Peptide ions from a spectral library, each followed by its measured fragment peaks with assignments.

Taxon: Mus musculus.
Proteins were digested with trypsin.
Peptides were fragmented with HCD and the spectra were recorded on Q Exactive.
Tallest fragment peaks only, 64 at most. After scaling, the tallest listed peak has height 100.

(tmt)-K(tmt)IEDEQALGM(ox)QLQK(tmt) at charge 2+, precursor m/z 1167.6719
100.103:3
107.326:2
123.721:2
148.801:2
156.124:2
157.134:2
173.150:2
176.160:3
177.150:2
181.131:2
188.160:10
229.167:2
230.171:100 intact tag
248.181:3
301.244:2
354.186:2
376.276:49 y1
472.795:4
487.308:4 y2-NH3
488.313:4
504.336:27 y2
558.345:3
559.433:9 a1
586.427:3
587.429:46 b1
593.870:2
601.345:11
617.418:13 y3
636.864:11 b7^2+
672.518:3 a2
693.410:3 b8^2+
700.513:4 b2
722.415:4
745.475:8 y4
828.508:3
829.553:12 b3
885.538:13 y6-CH4SO
936.094:2
944.584:43 b4
949.536:3 y6
998.617:9 y7-CH4SO
1058.115:4
1070.650:2
1073.618:8 b5
1074.627:9 b5 isotope
1093.646:4
1127.160:7
1135.673:35 precursor-CH4SO^2+
1136.172:56 precursor-CH4SO^2+ isotope
1181.229:3
1201.681:9 b6
1272.721:11 b7
1326.763:4 y10-CH4SO
1327.756:7
1327.901:3
1385.798:11 b8
1414.873:3
1442.826:4 b9
1789.385:3
1826.828:3
1840.197:3
2114.186:3
2170.975:3
Est. probability: 99%

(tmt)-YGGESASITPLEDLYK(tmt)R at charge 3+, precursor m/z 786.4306
110.072:16
120.081:4
136.076:19 imm(Y)
146.060:3
173.128:4 internal SI-CO
173.149:5
175.119:24 y1
176.160:7
183.149:7 internal PL-CO
186.153:5
188.160:10
201.123:4 internal SI
211.144:3 internal PL
230.170:100 intact tag
245.181:4
248.181:4
301.243:5
313.243:3
315.259:4
329.239:7
343.254:4
365.239:7 a1
376.276:22
388.692:4
393.233:11 b1
404.766:33 y4^2+
432.209:3
450.254:5 b2
455.213:4 internal PLED
462.279:7 y5^2+
471.822:4
502.336:4
507.278:5 b3
515.351:3 y2-NH3
592.351:3
599.882:6
608.325:4 a4
631.870:14 y8^2+
635.411:4
636.319:19 b4
651.397:5
678.414:3 y3-NH3
682.389:3 y9^2+
689.403:15
705.338:5 b5-H2O
723.351:12 b5
764.442:8
780.759:4 precursor-NH3^3+
794.387:13 b6
808.524:12 y4
853.426:4 a7
863.409:14 b7-H2O
881.418:26 b7
923.553:5 y5
966.515:3 a8
976.487:3 b8-H2O
983.532:3
994.504:5 b8
995.509:5 b8 isotope
1095.547:6 b9
1100.583:5
1245.715:4 y8-NH3
1262.731:16 y8
1319.748:3
Est. probability: 99%

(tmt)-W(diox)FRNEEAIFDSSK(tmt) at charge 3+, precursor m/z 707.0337
100.076:8
102.055:10 imm(E)
110.072:10
112.087:8 imm(R-NH3)
120.081:33 imm(F)
136.076:19
175.119:22
178.098:10
186.071:7
186.153:8
188.160:8
200.111:6
201.107:13
202.118:7
203.122:9
204.118:9
219.116:8
230.170:100 intact tag
247.197:28
256.113:15
274.123:7
288.203:29
341.203:7
369.197:14
376.208:10 b3^2+
376.275:59 y1
433.230:6 b4^2+
448.240:12 b1
463.308:23 y2
483.753:21
489.238:7 b5-NH3^2+
497.751:18 b5^2+
505.318:10
516.232:6
548.274:25
550.340:85 y3
562.272:53 b6^2+
564.297:8
583.793:15
588.355:14
595.307:7 b2
597.790:33 b7^2+
640.336:16
654.333:18 b8^2+
665.366:34 y4
717.399:11
734.384:9 b3-NH3
781.396:7
785.380:30 b10^2+
812.435:34 y5
816.467:7
848.424:11 b4-NH3
925.519:9 y6
936.953:6
937.452:9
977.469:9 b5-NH3
980.978:7
982.485:15
996.558:8 y7
1106.510:8 b6-NH3
1123.535:7 b6
1177.547:9 b7-NH3
1194.575:8 b7
1279.665:6
Est. probability: 90%